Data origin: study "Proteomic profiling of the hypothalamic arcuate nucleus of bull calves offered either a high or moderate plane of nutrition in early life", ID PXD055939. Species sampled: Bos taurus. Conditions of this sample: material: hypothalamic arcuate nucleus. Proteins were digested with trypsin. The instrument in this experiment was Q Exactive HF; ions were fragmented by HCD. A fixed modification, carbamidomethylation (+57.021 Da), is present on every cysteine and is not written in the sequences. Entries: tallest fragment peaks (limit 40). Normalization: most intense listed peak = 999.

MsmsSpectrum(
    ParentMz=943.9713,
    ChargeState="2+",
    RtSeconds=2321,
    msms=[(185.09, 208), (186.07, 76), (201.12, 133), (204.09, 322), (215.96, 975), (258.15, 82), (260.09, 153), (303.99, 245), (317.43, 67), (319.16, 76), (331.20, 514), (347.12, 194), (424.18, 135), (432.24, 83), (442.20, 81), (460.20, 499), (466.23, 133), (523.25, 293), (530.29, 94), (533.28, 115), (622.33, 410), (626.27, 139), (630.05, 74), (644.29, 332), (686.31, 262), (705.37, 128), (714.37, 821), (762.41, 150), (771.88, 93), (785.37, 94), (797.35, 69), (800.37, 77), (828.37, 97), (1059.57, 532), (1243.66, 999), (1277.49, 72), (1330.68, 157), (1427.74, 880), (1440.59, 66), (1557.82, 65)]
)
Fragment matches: 331.20 y3+ +PSK; 432.24 y4+ +T; 533.28 y5+ +T; 762.41 y7+ +TQ; 1059.57 y10+ +PSL; 530.29 y10++; 1243.66 y12+ +PS; 622.33 y12++; 1330.68 y13+ +S; 1427.74 y14+ +P; 714.37 y14++; 771.88 y15++ +D; 201.12 b2+ +LS; 460.20 b5+ +SGD; 644.29 b7+ +PS; 828.37 b9+ +PS; 705.37 y14-H2O++; 442.20 b5-H2O+; 626.27 b7-H2O+; 800.37 a9+; 185.09 int PS; 260.09 int SGD; 347.12 int SSGD; 466.23 int PSPSP
Peptide candidates: {"LSSGDPSPSPSLTQTTPSK": "99%"}
PTMs: none; Elemental formula: C79H131N21O32; Theoretical neutral mass: 1885.9269 Da; Error: +0.6 ppm; Bond coverage: 10 of 18; Protein's organism: Bos taurus; Observed mass: 1885.928 Da